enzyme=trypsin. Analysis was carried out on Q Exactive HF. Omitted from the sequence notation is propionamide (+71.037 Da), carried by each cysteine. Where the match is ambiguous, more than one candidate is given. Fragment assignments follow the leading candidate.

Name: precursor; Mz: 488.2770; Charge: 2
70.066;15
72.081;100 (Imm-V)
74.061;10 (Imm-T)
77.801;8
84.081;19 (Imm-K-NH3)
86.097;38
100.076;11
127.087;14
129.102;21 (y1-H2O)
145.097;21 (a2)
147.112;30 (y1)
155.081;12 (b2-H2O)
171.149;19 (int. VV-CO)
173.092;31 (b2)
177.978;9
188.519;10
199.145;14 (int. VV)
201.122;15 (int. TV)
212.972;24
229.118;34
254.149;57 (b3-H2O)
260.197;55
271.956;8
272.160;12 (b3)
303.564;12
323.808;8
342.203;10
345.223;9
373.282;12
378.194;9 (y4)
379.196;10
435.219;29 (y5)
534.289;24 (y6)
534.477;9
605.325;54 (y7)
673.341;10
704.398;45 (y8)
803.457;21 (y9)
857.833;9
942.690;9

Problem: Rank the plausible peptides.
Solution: ATVVAVGSGSK
Estimated probability: 99%
Not ruled out: nothing close